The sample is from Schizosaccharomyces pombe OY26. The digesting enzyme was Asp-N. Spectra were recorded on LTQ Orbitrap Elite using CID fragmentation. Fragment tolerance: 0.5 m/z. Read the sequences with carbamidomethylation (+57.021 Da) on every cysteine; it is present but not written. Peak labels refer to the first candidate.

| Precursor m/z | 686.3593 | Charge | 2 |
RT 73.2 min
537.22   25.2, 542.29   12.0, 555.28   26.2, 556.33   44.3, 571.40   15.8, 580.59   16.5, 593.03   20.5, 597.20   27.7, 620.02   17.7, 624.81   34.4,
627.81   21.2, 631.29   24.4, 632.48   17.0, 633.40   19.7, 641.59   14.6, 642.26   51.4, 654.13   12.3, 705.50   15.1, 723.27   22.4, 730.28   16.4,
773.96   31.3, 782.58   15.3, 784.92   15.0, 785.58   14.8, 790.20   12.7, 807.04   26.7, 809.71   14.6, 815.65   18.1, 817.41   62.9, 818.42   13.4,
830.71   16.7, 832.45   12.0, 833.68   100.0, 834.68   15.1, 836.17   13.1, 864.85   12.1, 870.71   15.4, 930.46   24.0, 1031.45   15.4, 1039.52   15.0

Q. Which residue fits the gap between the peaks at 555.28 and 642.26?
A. The distance between the peaks is 86.98, which fits the residue mass of serine (S), 87.03.

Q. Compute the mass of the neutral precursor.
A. First m/z − 1.00728, then × 2: 1370.704 Da.

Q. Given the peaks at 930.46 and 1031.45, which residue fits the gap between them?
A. The gap amounts to 100.99; the matching residue is threonine (T) at residue mass 101.05.

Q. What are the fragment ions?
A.
* 631.29 = y7+
* 730.28 = y8+ +V
* 817.41 = y9+ +S
* 930.46 = y10+ +L
* 1031.45 = y11+ +T
* 555.28 = b5+
* 642.26 = b6+ +S
* 1039.52 = b10+
* 537.22 = b5-H2O+
* 723.27 = b7-H2O+
* 818.42 = y9+ M+1

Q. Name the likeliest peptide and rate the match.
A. DPQTLSVKGIDGAA
Est. probability: 0.99

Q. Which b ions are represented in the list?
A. b5, b6 and b10.

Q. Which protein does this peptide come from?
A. Dihydrolipoyl dehydrogenase, mitochondrial (dld1, O00087), residues 161 to 174.

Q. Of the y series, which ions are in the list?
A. y7, y8, y9, y10 and y11.

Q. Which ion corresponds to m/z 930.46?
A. m/z 930.46 is labelled y10+, which refers to the last 10 residues (LSVKGIDGAA), charge 1+.